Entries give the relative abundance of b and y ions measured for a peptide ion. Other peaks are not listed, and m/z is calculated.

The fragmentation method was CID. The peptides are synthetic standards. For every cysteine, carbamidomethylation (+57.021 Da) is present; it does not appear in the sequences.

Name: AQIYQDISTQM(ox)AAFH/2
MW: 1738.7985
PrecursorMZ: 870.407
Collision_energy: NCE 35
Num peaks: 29
303.145 6 y2
313.187 10 b3
374.182 9 y3
445.219 16 y4
476.250 5 b4
511.242 2 y9 2+
592.255 27 y5
604.309 15 b5
714.317 17 y12 2+
719.336 18 b6
720.313 21 y6
770.859 24 y13 2+
821.361 49 y7
832.420 54 b7
834.888 4 y14 2+
908.393 100 y8
919.452 14 b8
1020.500 5 b9
1021.477 22 y9
1136.504 37 y10
1148.558 11 b10
1264.563 31 y11
1295.594 7 b11
1366.631 21 b12
1427.626 25 y12
1437.668 13 b13
1540.710 13 y13
1584.736 8 b14
1668.769 1 y14

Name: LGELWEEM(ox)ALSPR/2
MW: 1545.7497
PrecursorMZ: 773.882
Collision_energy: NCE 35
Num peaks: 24
272.172 35 y2
300.155 11 b3
359.204 97 y3
410.205 4 y7 2+
413.239 12 b4
472.288 37 y4
543.325 42 y5
567.766 17 y9 2+
599.319 9 b5
624.308 21 y10 2+
690.360 5 y6
717.340 27 y12 2+
819.403 10 y7
857.404 2 b7
948.445 13 y8
1004.439 29 b8
1075.476 47 b9
1134.525 45 y9
1188.561 100 b10
1247.609 14 y10
1275.593 25 b11
1372.645 13 b12
1376.651 2 y11
1433.673 1 y12

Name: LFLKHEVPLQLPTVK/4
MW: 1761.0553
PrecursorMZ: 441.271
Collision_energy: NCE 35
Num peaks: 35
147.113 1 y1
213.804 1 b5 3+
222.644 13 y4 2+
246.181 3 y2
261.160 1 b2
279.186 2 y5 2+
289.841 1 b7 3+
320.202 1 b5 2+
322.192 1 b8 3+
343.216 1 y6 2+
347.229 3 y3
374.244 1 b3
402.573 43 b10 3+
434.258 1 b7 2+
472.618 1 b12 3+
482.784 2 b8 2+
497.818 1 y9 2+
501.308 1 y13 3+
502.339 1 b4
539.324 15 b14 3+
539.326 15 b9 2+
550.331 1 y14 3+
557.366 16 y5
562.340 1 y10 2+
603.356 100 b10 2+
639.398 1 b5
659.898 16 b11 2+
685.424 2 y6
694.917 1 y12 2+
708.424 1 b12 2+
751.459 1 y13 2+
768.440 1 b6
808.482 1 b14 2+
867.509 1 b7
1077.646 1 b9

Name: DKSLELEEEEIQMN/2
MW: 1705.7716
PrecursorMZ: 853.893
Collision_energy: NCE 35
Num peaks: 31
244.129 1 b2
264.101 14 y2
331.161 1 b3
392.160 25 y3
408.211 1 b7 2+
444.245 6 b4
505.244 11 y4
537.253 4 b9 2+
573.288 23 b5
601.775 4 b10 2+
634.286 12 y5
658.317 9 b11 2+
686.372 48 b6
722.346 54 b12 2+
763.329 23 y6
787.866 87 b13 2+
796.380 16 y13 2+
815.415 74 b7
892.372 34 y7
944.457 40 b8
1021.414 36 y8
1073.500 36 b9
1134.498 34 y9
1202.542 40 b10
1263.541 11 y10
1315.626 100 b11
1376.625 2 y11
1443.685 80 b12
1463.657 4 y12
1574.725 4 b13
1591.752 1 y13

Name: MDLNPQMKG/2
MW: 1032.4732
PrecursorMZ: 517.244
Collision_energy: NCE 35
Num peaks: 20
204.134 7 y2
232.120 1 y4 2+
247.075 31 b2
280.647 1 y5 2+
335.175 7 y3
337.668 1 y6 2+
360.159 22 b3
394.210 7 y7 2+
451.724 1 y8 2+
463.233 2 y4
474.202 51 b4
479.728 8 b8 2+
560.286 100 y5
571.254 1 b5
674.329 53 y6
699.313 6 b6
787.413 56 y7
830.354 20 b7
902.440 25 y8
958.448 1 b8

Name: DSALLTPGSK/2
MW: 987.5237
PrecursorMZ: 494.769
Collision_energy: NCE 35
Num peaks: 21
147.113 1 y1
203.066 5 b2
234.145 1 y2
245.137 1 y5 2+
274.103 23 b3
291.166 3 y3
358.221 1 y7 2+
387.187 49 b4
388.219 32 y4
393.740 6 y8 2+
437.256 2 y9 2+
489.267 32 y5
500.271 6 b5
601.319 18 b6
602.351 100 y6
698.372 1 b7
715.435 29 y7
755.393 1 b8
786.472 12 y8
842.425 1 b9
873.504 1 y9

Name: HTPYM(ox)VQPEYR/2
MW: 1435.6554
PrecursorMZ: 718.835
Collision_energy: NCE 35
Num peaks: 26
239.114 18 b2
336.167 1 b3
338.182 14 y2
373.171 1 b6 2+
396.206 1 y6 2+
467.225 1 y3
469.724 1 y7 2+
499.230 1 b4
550.247 1 b9 2+
551.255 1 y8 2+
564.278 11 y4
599.782 18 y9 2+
631.779 1 b10 2+
646.265 1 b5
650.306 23 y10 2+
692.336 5 y5
745.334 1 b6
791.405 3 y6
873.392 6 b7
938.440 2 y7
970.445 1 b8
1099.488 11 b9
1101.503 2 y8
1198.556 100 y9
1262.551 1 b10
1299.604 3 y10